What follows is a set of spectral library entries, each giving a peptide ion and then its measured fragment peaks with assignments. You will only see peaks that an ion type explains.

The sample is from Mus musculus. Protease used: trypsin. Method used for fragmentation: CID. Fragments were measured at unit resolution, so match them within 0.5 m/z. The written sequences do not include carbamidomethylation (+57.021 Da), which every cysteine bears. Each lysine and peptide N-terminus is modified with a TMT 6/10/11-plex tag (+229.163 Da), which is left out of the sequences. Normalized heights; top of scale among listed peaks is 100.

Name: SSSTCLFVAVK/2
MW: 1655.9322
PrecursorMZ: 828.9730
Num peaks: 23
376.32 44 y1 or a2
404.24 5 b2
475.24 30 y2
491.20 8 b3
546.32 51 y3
547.52 8 y3 iso1
592.17 10 b4
645.42 30 y4
752.24 28 b5
792.44 34 y5
820.21 100 precursor-H2O²⁺
865.22 43 b6
905.36 12 y6
1012.48 48 b7
1065.57 14 y7
1083.51 6 a8
1111.65 59 b8
1166.48 9 y8
1182.47 41 b9
1183.56 10 b9 iso1
1253.55 11 y9
1281.73 48 b10
1340.62 11 y10
Posterior probability: 0.99

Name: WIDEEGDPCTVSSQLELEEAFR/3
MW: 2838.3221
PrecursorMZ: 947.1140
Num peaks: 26
322.14 12 y2
393.24 12 y3
522.26 29 y4
651.19 36 y5
652.18 10 y5 iso1
757.42 100 b11-H2O²⁺
764.19 22 y6
766.47 17 b11²⁺
810.00 21 b12²⁺
844.56 11 b13-H2O²⁺
883.38 28 y15²⁺
893.23 21 y7
974.31 99 b15²⁺
1006.50 22 y8
1038.55 29 b16²⁺
1074.36 53 b7
1075.39 32 b7 iso1
1134.44 12 y9
1159.38 16 b18²⁺
1221.54 13 y10
1259.92 54 b20²⁺
1308.58 32 y11
1309.51 17 y11 iso1
1333.57 89 b21²⁺
1531.63 32 b11
1532.55 35 b11 iso1
Posterior probability: 0.99

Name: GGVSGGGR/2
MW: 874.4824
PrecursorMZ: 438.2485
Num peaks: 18
158.03 11 y1-NH3
175.05 9 y1
215.07 6 y2-NH3
287.14 3 b1
329.09 5 y4-NH3
344.19 6 b2
346.09 4 y4
415.22 11 a3
429.36 100 precursor-H2O²⁺
433.10 11 y5
443.14 14 b3
530.17 15 b4
587.15 10 b5
588.09 2 b5 iso1
644.25 17 b6
645.21 2 b6 iso1
701.14 30 b7
702.24 5 b7 iso1
Posterior probability: 0.99

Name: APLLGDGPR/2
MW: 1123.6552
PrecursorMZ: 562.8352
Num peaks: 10
175.20 4 y1
272.17 3 y2
273.21 5 a1
301.18 10 b1
329.20 78 y3
554.02 23 precursor-H2O²⁺
624.33 5 b4
796.40 100 b6
824.39 21 y8
853.33 4 b7
Posterior probability: 0.95

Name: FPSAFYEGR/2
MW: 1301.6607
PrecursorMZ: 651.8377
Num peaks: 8
232.11 14 y2
349.15 17 a1
377.15 47 b1
561.34 15 b3
642.76 38 precursor-H2O²⁺
671.53 64 y5
926.30 100 y8
1071.49 61 b7
Posterior probability: 0.98

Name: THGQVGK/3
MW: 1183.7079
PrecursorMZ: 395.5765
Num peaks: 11
327.19 100 b4²⁺
359.40 8 y5²⁺
376.92 69 b5²⁺
389.79 86 precursor-H2O³⁺
433.36 96 y2
468.22 24 b2
469.31 4 b2 iso1
525.20 10 b3
532.27 46 y3
533.46 5 y3 iso1
653.25 4 b4
Posterior probability: 0.98